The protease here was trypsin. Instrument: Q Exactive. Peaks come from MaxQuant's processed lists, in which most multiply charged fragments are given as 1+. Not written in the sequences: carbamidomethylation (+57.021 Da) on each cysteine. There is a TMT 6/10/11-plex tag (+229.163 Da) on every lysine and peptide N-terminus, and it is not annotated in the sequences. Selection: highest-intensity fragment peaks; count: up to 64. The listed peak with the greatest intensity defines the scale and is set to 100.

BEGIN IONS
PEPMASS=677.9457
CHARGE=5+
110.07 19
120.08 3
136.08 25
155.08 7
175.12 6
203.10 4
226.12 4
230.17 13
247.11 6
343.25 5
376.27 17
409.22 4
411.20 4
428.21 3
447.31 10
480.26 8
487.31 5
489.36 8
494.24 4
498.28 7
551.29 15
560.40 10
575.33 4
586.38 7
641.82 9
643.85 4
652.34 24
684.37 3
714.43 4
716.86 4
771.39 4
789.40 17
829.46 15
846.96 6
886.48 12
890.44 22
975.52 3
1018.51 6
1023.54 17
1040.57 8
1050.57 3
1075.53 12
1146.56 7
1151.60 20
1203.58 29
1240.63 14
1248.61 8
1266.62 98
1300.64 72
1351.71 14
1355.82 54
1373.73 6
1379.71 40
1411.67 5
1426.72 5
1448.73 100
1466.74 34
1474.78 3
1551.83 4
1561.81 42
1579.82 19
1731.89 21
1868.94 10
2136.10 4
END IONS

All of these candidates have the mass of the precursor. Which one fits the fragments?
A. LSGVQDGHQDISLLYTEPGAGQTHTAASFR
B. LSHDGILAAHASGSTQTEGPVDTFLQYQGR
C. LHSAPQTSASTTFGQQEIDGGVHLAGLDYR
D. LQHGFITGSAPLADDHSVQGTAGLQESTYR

Answer: A

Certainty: 99%
Interpreted peaks:
m/z 110.07: immonium H
m/z 120.08: immonium F
m/z 136.08: immonium Y
m/z 155.08: internal-PG
m/z 175.12: y1
m/z 226.12: internal-PGA
m/z 230.17: tag ion
m/z 343.25: b1
m/z 409.22: y3
m/z 411.20: internal-THTA
m/z 480.26: y4
m/z 487.31: b3
m/z 494.24: internal-HQDI
m/z 551.29: y5
m/z 586.38: b4
m/z 641.82: y13-18^2
m/z 652.34: y6
m/z 714.43: b5
m/z 771.39: y7-18
m/z 789.40: y7
m/z 829.46: b6
m/z 846.96: b14^2
m/z 886.48: b7
m/z 890.44: y8
m/z 1018.51: y9
m/z 1023.54: b8
m/z 1075.53: y10
m/z 1146.56: y11
m/z 1151.60: b9
m/z 1203.58: y12
m/z 1248.61: b10-18
m/z 1266.62: b10
m/z 1300.64: y13
m/z 1351.71: a11
m/z 1379.71: b11
m/z 1411.67: y14-18
m/z 1448.73: b12-18
m/z 1466.74: b12
m/z 1551.83: a13
m/z 1561.81: b13-18
m/z 1579.82: b13